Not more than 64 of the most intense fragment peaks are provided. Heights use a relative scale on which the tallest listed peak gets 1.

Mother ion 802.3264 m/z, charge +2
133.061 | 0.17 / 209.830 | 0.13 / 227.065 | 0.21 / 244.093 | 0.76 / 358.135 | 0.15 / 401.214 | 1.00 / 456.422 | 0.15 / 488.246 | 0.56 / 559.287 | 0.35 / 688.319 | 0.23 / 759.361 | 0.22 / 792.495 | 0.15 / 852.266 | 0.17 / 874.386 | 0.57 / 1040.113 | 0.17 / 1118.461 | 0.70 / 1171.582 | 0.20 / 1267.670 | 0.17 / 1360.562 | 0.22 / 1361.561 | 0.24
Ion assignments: 401.214 = y3; 488.246 = y4; 559.287 = y5; 688.319 = y6; 759.361 = y7; 874.386 = y8; 1118.461 = y10; 1360.562 = y12; 244.093 = b2; 358.135 = b3; 227.065 = b2-NH3; 1361.561 = y12 iso1
Interpretation: DQNQDEDAEASPER
Match probability: 0.99
Also possible: none
Cleavages seen: 9 of 13 | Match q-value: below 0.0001 | Protein match: Cobaltochelatase subunit CobT (Pden_2191, A1B439) | Location: 240-253 | Taxon: Paracoccus denitrificans | Order not shown by the fragments: D1-Q2, D5-E6, P12-R14

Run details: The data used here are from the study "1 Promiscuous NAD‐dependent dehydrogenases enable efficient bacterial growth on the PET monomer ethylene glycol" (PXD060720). Sample organism: Paracoccus denitrificans SD1. The sample: material: cells. Proteins were proteolysed with trypsin. Acquisition details: instrument Orbitrap Exploris 480, fragmentation HCD.